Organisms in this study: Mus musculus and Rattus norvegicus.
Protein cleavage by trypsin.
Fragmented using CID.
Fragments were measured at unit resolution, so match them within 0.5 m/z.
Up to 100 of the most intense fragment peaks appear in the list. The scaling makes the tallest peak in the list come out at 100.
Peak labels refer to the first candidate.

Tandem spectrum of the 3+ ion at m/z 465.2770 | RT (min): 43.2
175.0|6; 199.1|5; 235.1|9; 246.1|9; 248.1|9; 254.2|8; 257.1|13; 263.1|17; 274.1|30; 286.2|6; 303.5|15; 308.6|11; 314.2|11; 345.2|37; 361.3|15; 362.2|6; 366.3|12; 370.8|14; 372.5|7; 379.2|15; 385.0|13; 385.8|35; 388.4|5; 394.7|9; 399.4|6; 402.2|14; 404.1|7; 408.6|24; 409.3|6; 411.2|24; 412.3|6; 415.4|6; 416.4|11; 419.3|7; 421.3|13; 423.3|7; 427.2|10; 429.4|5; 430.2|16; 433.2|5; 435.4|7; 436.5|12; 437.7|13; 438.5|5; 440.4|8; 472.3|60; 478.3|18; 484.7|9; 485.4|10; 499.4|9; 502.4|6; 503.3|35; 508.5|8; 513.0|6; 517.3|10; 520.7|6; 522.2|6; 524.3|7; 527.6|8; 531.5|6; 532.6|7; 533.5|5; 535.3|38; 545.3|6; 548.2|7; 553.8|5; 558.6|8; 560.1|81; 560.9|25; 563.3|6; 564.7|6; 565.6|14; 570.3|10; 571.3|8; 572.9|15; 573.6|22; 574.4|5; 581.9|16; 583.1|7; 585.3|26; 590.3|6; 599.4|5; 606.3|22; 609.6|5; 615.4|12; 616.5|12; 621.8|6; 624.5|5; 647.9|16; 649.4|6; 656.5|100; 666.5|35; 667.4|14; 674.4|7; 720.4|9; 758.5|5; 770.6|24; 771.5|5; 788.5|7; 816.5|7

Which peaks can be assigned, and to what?
535.3 [b6] | 411.2 [b9++] | 606.3 [b7] | 478.3 [b5] | 430.2 [y8++] | 379.2 [b4] | 361.3 [y3] | 517.3 [b11++ or b6-H2O] | 394.7 [y7++] | 720.4 [b8] | 248.1 [y2] | 674.4 [y6] | 788.5 [y7]

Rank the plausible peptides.
* HGLAVGANTIVLTK (99%)

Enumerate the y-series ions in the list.
y2, y3, y6, y7 and y8.

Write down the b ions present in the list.
b4, b5, b6, b7, b8 and b9.

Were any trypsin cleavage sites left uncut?
None present.

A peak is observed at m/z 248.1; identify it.
The ion at m/z 248.1 is y2, corresponding to the last 2 residues (TK), charge 1+.